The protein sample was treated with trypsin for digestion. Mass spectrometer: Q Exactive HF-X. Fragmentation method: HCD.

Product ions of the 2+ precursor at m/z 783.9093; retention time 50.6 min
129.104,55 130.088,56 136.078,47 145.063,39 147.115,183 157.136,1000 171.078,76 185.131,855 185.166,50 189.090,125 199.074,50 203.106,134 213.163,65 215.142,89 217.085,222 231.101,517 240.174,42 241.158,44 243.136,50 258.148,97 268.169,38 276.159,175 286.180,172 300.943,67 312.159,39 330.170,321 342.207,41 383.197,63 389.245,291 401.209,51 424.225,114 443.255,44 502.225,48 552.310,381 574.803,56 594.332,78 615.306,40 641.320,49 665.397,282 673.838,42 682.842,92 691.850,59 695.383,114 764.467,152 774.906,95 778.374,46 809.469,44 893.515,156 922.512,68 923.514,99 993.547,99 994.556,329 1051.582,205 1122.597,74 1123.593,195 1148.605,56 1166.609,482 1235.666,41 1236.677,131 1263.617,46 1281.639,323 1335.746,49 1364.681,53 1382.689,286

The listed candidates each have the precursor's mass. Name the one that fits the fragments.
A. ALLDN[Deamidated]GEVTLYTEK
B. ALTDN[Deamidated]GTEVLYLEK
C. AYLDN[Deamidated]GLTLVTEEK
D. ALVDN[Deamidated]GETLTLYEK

B.

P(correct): 0.99
Matched peaks:
y1-H2O	129.10
y1-NH3	130.09
imm Y	136.08
y1	147.12
a2	157.14
b2	185.13
int(VL-CO)	185.17
int(TD-CO)	189.09
int(TD-H2O)	199.07
int(TE-CO)	203.11
int(VL)	213.16
int(LT)	215.14
int(TD)	217.09
int(TE)	231.10
int(LE)	243.14
y2-H2O	258.15
b3-H2O	268.17
y2	276.16
b3	286.18
int(LTD-H2O)	312.16
int(LTD)	330.17
int(EVL)	342.21
b4-H2O	383.20
y3	389.25
b4	401.21
int(TEVL)	443.26
y4	552.31
y10-H2O^2+	574.80
y11^2+	641.32
y5	665.40
y12-H2O^2+	682.84
y12^2+	691.85
y6	764.47
p-H2O^2+	774.91
y7	893.52
y8	994.56
y9	1051.58
y10-H2O	1148.61
y10	1166.61
y11-H2O	1263.62
y11	1281.64
y12-H2O	1364.68
y12	1382.69